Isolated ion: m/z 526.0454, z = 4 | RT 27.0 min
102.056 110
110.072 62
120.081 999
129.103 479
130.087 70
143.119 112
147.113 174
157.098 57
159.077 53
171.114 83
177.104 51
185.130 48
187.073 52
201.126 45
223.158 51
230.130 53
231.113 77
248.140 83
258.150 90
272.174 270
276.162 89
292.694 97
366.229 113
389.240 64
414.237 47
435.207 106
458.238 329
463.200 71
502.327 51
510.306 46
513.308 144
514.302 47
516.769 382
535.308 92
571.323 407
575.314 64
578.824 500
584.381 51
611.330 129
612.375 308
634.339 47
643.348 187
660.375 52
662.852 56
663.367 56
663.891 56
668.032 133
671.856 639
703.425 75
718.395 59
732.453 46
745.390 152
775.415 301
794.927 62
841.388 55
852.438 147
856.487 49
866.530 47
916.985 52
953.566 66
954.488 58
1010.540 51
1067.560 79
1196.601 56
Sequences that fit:
1. VGLKDVFGESGRPQELLEK: 90%
Theoretical neutral mass: 2100.1215 Da
Share of listed intensity explained: 64%
From protein: Transketolase C-terminal/Pyruvate-ferredoxin oxidoreductase domain II (DEACI_0330, A0A8S0VVK4)
Location: 275-293
Neutral mass: 2100.152 Da
Stretches of unproven order: F7-G8, G11-R12, Q14-E15
Peaks accounted for:
102.056 110 Imm-E
110.072 62 ?
120.081 999 Imm-F
129.103 479 a2
130.087 70 y1-NH3
143.119 112 GL-CO internal
147.113 174 y1
157.098 57 b2
159.077 53 GE-CO internal
171.114 83 GL internal
177.104 51 ?
185.130 48 ?
187.073 52 GE internal
201.126 45 ?
223.158 51 ?
230.130 53 ?
231.113 77 ?
248.140 83 ?
258.150 90 y2-H2O
272.174 270 ?
276.162 89 y2
292.694 97 ?
366.229 113 ?
389.240 64 y3
414.237 47 GLKD internal
435.207 106 ?
458.238 329 ?
463.200 71 ?
502.327 51 y4
510.306 46 ?
513.308 144 b5
514.302 47 ?
516.769 382 b10²⁺
535.308 92 y9²⁺
571.323 407 ?
575.314 64 ?
578.824 500 y10²⁺
584.381 51 a6
611.330 129 y16³⁺
612.375 308 b6
634.339 47 y11-H2O²⁺
643.348 187 y11²⁺
660.375 52 ?
662.852 56 b13-H2O²⁺
663.367 56 ?
663.891 56 ?
668.032 133 y18³⁺
671.856 639 b13²⁺
703.425 75 ?
718.395 59 ?
732.453 46 ?
745.390 152 y13²⁺
775.415 301 ?
794.927 62 y14²⁺
841.388 55 ?
852.438 147 y15²⁺
856.487 49 y7
866.530 47 ?
916.985 52 ?
953.566 66 ?
954.488 58 ?
1010.540 51 ?
1067.560 79 ?
1196.601 56 ?

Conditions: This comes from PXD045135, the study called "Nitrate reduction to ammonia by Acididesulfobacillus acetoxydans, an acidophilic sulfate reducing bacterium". In terms of species, the sample is from Acididesulfobacillus acetoxydans. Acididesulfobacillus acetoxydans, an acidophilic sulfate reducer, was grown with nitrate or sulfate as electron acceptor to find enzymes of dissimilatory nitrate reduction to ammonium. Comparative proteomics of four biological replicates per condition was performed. The protease here was trypsin. Data were collected with HCD fragmentation on Orbitrap Exploris 480.